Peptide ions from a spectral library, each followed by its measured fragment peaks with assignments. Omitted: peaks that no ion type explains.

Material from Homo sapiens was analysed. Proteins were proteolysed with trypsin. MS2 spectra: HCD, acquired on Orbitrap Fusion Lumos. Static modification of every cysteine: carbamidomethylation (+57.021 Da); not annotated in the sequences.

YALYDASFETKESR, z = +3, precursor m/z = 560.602
120.081	29	F immonium
136.076	100	Y immonium
175.119	36	y1
207.112	35	a2
235.107	26	b2
262.151	9	y2
492.235	8	y8²⁺
519.287	47	y4
527.768	9	y9²⁺
585.278	18	y10²⁺
620.331	14	y5
666.807	36	y11²⁺
723.353	32	y12²⁺
758.869	14	y13²⁺
983.485	15	y8
1169.542	10	y10
Certainty: secure, 99%

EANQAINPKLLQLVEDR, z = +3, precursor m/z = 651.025
173.092	23	a2
175.119	59	y1
183.076	23	b2-H2O
201.087	15	b2
226.155	24	int(PK)
243.109	20	int(NQ)
290.147	15	y2
297.118	33	b3-H2O
314.146	32	int(ANQ)
419.191	18	y3
425.175	35	b4-H2O
496.213	25	b5-H2O
518.256	29	y4
557.336	22	y9²⁺
605.861	83	y10²⁺
631.343	35	y5
654.372	16	y11-NH3²⁺
662.882	60	y11²⁺
719.427	53	y12²⁺
754.942	100	y13²⁺
759.399	52	y6
810.463	26	y14-NH3²⁺
818.967	22	y14²⁺
819.474	27	y14²⁺ iso1
872.483	49	y7
875.992	37	y15²⁺
985.570	43	y8
1210.717	29	y10
Certainty: secure, 99%